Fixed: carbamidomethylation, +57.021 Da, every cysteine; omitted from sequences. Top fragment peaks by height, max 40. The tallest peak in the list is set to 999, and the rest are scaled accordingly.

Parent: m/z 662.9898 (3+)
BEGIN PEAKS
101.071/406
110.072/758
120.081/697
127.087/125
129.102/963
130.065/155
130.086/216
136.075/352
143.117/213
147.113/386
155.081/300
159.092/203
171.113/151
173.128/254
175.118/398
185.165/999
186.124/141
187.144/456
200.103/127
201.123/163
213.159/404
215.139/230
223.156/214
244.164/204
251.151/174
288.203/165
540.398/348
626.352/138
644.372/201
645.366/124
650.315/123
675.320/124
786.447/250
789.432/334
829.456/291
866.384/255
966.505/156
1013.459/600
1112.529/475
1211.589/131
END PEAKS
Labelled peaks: 147.113 = y1 +K | 650.315 = y5 | 866.384 = y7 +SE | 1013.459 = y8 +F | 1112.529 = y9 +V | 1211.589 = y10 +V | 213.159 = b2 +VL | 129.102 = y1-H2O | 130.086 = y1-NH3 | 185.165 = a2 | 120.081 = Imm-F
First choice: VLSGSAM[Oxidation]NVVFSEDEMKK
Est. probability: 90%
Formula: C84H139N21O30S2
Calculated monoisotopic mass: 1985.9438 Da
Error: +1.9 ppm
Bonds covered: 7 of 17
Organism: Homo sapiens
Neutral mass: 1985.948 Da
Residues whose order the peaks leave open: V1-L2, S3-N8, S12-E13, D14-K17

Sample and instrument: This sample is of Homo sapiens origin. Sample details: material: liver tissue; method: LC-MS/MS, Q Exactive HF. MS/MS fragmentation: HCD.